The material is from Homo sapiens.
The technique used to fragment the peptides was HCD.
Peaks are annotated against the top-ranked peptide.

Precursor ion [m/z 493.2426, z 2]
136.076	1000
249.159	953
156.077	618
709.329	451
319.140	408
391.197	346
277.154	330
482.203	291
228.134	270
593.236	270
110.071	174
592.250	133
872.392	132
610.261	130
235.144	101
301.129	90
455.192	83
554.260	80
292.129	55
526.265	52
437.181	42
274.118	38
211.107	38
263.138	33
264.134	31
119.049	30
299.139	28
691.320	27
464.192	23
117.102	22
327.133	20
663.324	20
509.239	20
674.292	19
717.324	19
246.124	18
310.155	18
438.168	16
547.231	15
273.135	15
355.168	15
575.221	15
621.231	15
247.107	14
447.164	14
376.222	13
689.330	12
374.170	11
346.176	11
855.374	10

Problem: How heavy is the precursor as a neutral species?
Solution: 984.471 Da; that is (m/z − 1.00728) times 2.

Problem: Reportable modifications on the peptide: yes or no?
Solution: None.

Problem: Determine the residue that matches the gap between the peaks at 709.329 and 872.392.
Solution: Observed 163.063, residue mass 163.063, matched to tyrosine (Y).

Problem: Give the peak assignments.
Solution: 110.071 (immonium H); 136.076 (immonium Y); 156.077 (y(1)+); 228.134 (int. VQ); 235.144 (int. YV-CO); 249.159 (a(2)+); 263.138 (int. YV); 264.134 (int. QY-CO); 277.154 (b(2)+); 292.129 (int. QY); 299.139 (int. YY-CO); 301.129 (y(2)-H2O+); 319.140 (y(2)+); 327.133 (int. YY); 355.168 (y(5)++); 376.222 (b(3)+); 391.197 (int. YVQ); 455.192 (int. QYY); 464.192 (y(3)-H2O+); 482.203 (y(3)+); 554.260 (int. YVQY); 592.250 (y(4)-H2O+); 593.236 (y(4)-NH3+); 610.261 (y(4)+); 709.329 (y(5)+); 872.392 (y(6)+)

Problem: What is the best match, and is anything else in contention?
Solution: LYVQYYH 0.99

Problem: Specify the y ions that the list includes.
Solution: y1, y2, y3, y4, y5 and y6.

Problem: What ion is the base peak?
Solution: m/z 136.076 is identified as immonium Y, representing the immonium ion of tyrosine.

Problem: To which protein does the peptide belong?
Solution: C-type lectin domain family 12 member A (CLEC12A, Q5QGZ9), residues 233 to 239.